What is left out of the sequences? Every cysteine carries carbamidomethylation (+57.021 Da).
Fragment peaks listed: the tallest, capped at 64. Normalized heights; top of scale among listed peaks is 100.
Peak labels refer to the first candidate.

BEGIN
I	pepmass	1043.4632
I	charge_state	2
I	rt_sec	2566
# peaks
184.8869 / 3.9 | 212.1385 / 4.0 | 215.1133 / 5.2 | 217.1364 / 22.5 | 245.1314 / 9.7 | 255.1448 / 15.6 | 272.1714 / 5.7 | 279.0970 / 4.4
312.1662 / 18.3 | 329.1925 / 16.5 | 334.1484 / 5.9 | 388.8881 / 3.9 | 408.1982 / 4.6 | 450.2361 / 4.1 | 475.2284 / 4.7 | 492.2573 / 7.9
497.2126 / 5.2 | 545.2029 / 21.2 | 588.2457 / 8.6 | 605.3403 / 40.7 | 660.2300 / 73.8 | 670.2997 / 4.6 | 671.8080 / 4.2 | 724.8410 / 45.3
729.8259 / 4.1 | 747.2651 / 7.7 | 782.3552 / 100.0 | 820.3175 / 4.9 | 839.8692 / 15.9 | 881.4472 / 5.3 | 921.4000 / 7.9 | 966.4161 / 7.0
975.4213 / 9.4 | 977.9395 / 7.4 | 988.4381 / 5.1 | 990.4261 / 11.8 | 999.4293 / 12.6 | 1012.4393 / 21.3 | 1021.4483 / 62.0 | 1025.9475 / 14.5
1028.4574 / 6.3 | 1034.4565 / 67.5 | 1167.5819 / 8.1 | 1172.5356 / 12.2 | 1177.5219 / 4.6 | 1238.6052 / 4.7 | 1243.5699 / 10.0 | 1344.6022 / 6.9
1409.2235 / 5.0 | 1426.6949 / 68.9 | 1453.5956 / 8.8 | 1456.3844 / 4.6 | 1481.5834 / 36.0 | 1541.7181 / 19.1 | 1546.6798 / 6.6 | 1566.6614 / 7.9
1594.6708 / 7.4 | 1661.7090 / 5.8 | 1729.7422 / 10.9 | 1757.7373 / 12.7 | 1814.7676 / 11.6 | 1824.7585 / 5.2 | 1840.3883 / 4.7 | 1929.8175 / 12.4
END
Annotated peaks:
a(2)	217.1364
b(2)	245.1314
y(2)-NH3	255.1448
y(2)	272.1714
y(3)-NH3	312.1662
y(3)	329.1925
b(3)	408.1982
y(4)-NH3	475.2284
y(4)	492.2573
b(4)	545.2029
y(5)	605.3403
b(5)	660.2300
b(6)	747.2651
y(15)²⁺	839.8692
y(7)	881.4472
y(16)²⁺	921.4000
y(17)²⁺	977.9395
precursor-H2O²⁺	1034.4565
y(10)	1167.5819
y(11)	1238.6052
y(13)	1426.6949
a(13)	1453.5956
b(13)	1481.5834
y(14)	1541.7181
b(14)	1594.6708
y(15)-NH3	1661.7090
a(15)	1729.7422
b(15)	1757.7373
b(16)	1814.7676
y(16)-NH3	1824.7585
Matches:
1. MLYDDSTAGQTFELYGPR plus a sodium ion in place of a proton (+21.982 Da), site not determined, probable, 90%
Protein's organism: Chaetomium thermophilum

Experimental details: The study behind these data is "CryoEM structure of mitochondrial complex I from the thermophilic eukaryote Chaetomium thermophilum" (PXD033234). The sample was taken from Thermochaetoides thermophila. Experimental condition: material: purified mitochondrial complex I. The proteins were cleaved with trypsin. The measurements used Orbitrap Fusion Lumos as the mass spectrometer and HCD for fragmentation.